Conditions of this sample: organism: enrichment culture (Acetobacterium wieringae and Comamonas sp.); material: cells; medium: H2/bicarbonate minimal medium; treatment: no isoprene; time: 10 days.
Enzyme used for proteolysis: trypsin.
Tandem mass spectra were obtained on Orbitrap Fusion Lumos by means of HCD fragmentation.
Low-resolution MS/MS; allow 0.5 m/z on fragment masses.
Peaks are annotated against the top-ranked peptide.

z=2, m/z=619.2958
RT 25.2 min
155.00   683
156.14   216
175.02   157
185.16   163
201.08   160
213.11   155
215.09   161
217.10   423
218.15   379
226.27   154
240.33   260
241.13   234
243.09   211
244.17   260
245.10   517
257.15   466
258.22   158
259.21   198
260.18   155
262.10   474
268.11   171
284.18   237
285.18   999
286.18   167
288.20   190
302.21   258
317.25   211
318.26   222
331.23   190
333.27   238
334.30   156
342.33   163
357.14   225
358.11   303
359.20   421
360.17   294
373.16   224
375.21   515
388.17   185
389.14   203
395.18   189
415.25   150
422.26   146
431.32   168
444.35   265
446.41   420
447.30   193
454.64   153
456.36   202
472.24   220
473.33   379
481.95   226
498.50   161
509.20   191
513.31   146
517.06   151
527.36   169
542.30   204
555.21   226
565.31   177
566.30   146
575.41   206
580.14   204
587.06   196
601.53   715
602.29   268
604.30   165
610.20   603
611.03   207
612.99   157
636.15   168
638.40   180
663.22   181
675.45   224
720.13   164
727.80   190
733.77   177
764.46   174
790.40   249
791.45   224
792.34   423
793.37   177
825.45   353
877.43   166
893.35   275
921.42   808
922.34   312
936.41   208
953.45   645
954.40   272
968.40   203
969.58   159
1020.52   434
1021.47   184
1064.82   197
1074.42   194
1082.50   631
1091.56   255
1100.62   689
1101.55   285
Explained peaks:
ion	m/z
y3 +VAK	317.25
y4 +E	446.41
y5 +E	575.41
y5(2+)	288.20
y7 +SY	825.45
y8 +Q	953.45
y9 +F	1100.62
b2 +HF	285.18
b6	792.34
b7 +E	921.42
b8 +V	1020.52
b9 +A	1091.56
b3-18	395.18
a2	257.15
a4	472.24
precursor-18(2+)	610.20
b6 13C	793.37
b7 13C	922.34
y8 13C	954.40
b8 13C	1021.47
y9 13C	1101.55
ID: HFQSYEEVAK [0.99]
Precursor mass error: -0.4 ppm | Cleavages seen: 8 of 9 | Residues whose order the peaks leave open: S4-Y5